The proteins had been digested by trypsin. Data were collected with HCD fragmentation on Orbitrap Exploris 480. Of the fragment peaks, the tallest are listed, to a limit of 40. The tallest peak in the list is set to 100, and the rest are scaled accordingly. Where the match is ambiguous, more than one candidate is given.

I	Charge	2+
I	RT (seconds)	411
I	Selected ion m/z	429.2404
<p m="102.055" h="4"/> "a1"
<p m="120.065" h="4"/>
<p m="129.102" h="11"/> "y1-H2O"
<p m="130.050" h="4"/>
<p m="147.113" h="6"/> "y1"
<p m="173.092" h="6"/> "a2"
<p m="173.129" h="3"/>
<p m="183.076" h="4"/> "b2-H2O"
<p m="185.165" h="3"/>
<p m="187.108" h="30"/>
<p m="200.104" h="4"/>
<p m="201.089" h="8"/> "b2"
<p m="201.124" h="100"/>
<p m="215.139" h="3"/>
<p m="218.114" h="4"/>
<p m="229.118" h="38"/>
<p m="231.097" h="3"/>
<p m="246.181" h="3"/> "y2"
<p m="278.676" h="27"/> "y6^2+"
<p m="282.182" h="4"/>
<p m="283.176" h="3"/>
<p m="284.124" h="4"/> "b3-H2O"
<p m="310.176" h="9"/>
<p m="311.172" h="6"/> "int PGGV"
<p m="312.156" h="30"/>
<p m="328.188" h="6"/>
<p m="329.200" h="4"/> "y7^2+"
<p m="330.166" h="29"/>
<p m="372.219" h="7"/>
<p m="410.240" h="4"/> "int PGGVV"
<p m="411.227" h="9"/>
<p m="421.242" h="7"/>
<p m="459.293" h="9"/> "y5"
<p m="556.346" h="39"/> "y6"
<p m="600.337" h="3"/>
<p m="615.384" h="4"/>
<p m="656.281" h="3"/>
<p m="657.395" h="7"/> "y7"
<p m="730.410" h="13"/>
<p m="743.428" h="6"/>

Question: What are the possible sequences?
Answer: EATPGGVVK, 99%

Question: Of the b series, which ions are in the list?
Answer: b2.

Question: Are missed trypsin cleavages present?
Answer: Missed sites: 0.

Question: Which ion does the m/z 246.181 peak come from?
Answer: The peak at m/z 246.181 is the ion y2, which here means the last 2 residues (VK), charge 1+.

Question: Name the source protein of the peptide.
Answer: Large ribosomal subunit protein uL14 (rplN, A0A1M4YYV4, Desulfofundulus australicus), residues 45 to 53; the same sequence is also encoded elsewhere (other genes: 2).